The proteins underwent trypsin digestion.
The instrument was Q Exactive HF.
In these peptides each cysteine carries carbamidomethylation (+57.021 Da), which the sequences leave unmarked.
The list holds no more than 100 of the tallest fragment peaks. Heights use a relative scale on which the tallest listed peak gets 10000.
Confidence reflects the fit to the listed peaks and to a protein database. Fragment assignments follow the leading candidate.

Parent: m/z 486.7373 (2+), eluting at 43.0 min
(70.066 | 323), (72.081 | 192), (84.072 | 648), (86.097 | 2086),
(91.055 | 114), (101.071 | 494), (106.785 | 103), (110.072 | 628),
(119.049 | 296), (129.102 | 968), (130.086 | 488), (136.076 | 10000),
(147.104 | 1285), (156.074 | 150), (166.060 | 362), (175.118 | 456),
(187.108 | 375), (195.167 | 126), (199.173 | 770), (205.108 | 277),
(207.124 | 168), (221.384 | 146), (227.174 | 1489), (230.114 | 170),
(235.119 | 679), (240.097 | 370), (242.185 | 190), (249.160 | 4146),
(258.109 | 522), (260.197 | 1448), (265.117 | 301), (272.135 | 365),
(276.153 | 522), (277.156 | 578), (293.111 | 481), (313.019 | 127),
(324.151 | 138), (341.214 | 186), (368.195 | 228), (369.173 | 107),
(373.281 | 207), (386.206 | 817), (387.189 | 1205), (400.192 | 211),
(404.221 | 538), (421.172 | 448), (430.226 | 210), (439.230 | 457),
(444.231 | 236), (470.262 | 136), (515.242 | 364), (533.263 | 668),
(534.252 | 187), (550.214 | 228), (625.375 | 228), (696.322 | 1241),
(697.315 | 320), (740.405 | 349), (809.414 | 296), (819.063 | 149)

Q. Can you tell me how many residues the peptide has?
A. A total of 7 residues.

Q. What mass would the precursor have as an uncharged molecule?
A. The m/z less the proton mass (1.00728), all multiplied by 2, is 971.460 Da.

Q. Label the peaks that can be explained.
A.
86.097: imm. L/I
101.071: imm. Q
129.102: y1-H2O
130.086: y1-NH3
136.076: imm. Y
230.114: int EQ-CO
240.097: int EQ-H2O
249.160: a2
258.109: int EQ
276.153: y2
277.156: b2
386.206: y3-H2O
387.189: y3-NH3
404.221: y3
421.172: int YEQ
515.242: y4-H2O
533.263: y4
550.214: int YEQE
696.322: y5
697.315: b5
809.414: y6

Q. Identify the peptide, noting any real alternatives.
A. YLYEQEK
ID confidence: firm

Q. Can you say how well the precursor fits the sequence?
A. Against the calculated m/z of 486.7373, the error is 0.0 ppm.

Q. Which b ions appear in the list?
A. b2 and b5.

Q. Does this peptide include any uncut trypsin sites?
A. None present.

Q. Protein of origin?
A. Uncharacterized protein (SPD_1928, A0A0H2ZMP5, Streptococcus pneumoniae), residues 86 to 92.